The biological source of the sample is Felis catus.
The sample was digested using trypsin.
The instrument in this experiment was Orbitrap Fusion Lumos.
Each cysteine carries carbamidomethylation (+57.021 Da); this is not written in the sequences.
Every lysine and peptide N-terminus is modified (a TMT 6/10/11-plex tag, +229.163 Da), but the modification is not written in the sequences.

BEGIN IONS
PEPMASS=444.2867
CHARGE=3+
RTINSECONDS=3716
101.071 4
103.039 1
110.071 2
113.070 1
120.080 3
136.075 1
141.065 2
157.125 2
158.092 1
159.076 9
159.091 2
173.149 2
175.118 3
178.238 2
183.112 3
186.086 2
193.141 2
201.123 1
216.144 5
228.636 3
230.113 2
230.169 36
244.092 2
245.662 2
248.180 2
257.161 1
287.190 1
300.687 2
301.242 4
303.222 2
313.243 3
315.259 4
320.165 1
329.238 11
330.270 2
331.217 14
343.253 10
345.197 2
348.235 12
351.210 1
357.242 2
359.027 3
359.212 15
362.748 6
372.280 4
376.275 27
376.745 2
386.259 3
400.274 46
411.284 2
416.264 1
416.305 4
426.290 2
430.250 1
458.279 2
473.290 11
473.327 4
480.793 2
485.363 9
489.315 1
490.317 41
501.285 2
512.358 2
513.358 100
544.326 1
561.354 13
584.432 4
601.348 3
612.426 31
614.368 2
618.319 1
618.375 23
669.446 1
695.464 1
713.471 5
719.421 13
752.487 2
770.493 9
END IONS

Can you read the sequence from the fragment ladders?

Given a precursor m/z of 444.2867 and a charge of 3+, the neutral mass equals 1329.838 Da.

y-ion ladder, read starting at the C-terminus, from H2O plus a proton (19.018):
y1 376.275: +357.257 = K(+229.16)
y2 490.317: +114.042 = N
y3 561.354: +71.037 = A
y4 618.375: +57.021 = G
y5 719.421: +101.046 = T
Mass difference, last y ion to MH+: 611.42 = a gap, left open

b series read N-terminus first; origin at a proton (1.007):
b1 329.238: +328.231 = V with the terminal +229.16
b2 400.274: +71.036 = A
b3 513.358: +113.084 = L/I
b4 612.426: +99.068 = V
b5 713.471: +101.045 = T
b6 770.493: +57.022 = G
The last b ion falls 542.34 short of MH+ minus water, which corresponds to a gap, left open

The peptide that matches is VALVTGANK, with a calculated mass of 1329.839 Da. Note that the steps do not separate L from I.

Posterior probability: 99%
Labelled peaks: 141.065: int(TG-18), 158.092: int(AN-28), 159.076: int(TG), 183.112: int(VT-18), 186.086: int(AN), 201.123: int(VT), 230.113: int(TGA), 230.169: tag ion, 245.662: y2(2+), 301.242: a1, 329.238: b1, 351.210: y5-18(2+), 372.280: a2, 376.275: y1, 400.274: b2, 473.290: y2-17, 485.363: a3, 490.317: y2, 513.358: b3, 544.326: y3-17, 561.354: y3, 584.432: a4, 601.348: y4-17, 612.426: b4, 618.375: y4, 695.464: b5-18, 713.471: b5, 719.421: y5, 752.487: b6-18, 770.493: b6